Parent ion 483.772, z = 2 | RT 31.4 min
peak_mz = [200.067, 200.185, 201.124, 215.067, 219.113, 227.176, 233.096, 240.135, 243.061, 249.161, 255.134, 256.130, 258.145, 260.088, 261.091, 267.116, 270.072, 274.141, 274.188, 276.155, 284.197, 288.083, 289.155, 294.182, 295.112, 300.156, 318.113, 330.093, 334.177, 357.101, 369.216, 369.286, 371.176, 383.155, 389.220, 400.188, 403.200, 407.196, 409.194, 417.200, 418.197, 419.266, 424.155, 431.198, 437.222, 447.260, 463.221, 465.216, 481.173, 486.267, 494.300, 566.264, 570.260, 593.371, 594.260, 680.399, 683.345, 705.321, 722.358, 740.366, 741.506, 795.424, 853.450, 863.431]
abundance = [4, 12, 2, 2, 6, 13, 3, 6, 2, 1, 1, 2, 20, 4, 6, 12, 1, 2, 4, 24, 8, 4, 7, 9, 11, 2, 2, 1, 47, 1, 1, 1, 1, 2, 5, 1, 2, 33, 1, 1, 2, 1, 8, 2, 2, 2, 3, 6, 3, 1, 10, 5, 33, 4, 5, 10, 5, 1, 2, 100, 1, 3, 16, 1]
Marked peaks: [(276.155, "y2 +EK"), (407.196, "y3 +M"), (570.260, "y4 +Y"), (683.345, "y5 +I"), (740.366, "y6 +G"), (853.450, "y7 +I"), (227.176, "b2 +LI"), (284.197, "b3 +G"), (258.145, "y2-H2O"), (722.358, "y6-H2O"), (233.096, "internal-ME-CO"), (261.091, "internal-ME"), (267.116, "internal-YM-CO"), (295.112, "internal-YM"), (334.177, "internal-GIY"), (424.155, "internal-YME"), (447.260, "internal-IGIY"), (465.216, "internal-GIYM")]
Rank 1: LIGIYMEK
How sure: 99%
Modified residues: none | Monoisotopic mass: 965.5256 Da | Backbone bonds with an ion: 6 of 7 | Taxon: Galleria mellonella

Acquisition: Organism(s): Galleria mellonella. Recorded for this sample: material: saliva; time: larva; medium: beeswax. Digested with trypsin. The mass spectrometer was Q Exactive HF.